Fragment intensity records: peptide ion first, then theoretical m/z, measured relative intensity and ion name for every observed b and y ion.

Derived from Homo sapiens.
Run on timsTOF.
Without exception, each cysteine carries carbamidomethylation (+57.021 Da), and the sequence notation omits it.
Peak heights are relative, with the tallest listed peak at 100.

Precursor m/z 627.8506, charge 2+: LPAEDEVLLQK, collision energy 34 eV
- 282.181/56 b3
- 388.255/98 y3
- 655.293/40 b6
- 729.451/85 y6
- 754.362/49 b7
- 844.477/81 y7
- 867.446/51 b8
- 973.520/29 y8
- 980.530/100 b9
- 1044.557/56 y9
- 1141.610/19 y10

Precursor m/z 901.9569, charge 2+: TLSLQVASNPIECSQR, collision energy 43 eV
- 302.171/100 b3
- 390.210/44 y3
- 415.255/36 b4
- 543.314/64 b5
- 550.240/67 y4
- 642.382/50 b6
- 679.283/31 y5
- 713.419/86 b7
- 792.367/43 y6
- 800.451/57 b8
- 889.420/60 y7
- 914.494/49 b9
- 1003.463/32 y8
- 1090.495/41 y9
- 1161.532/22 y10
- 1260.600/29 y11

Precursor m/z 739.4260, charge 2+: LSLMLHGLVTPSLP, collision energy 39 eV
- 413.239/40 y4
- 514.287/66 y5
- 558.332/74 b5
- 695.391/100 b6
- 752.412/88 b7
- 865.496/66 b8
- 964.565/81 b9
- 1065.613/38 b10
- 1249.697/13 b12
- 1362.781/87 b13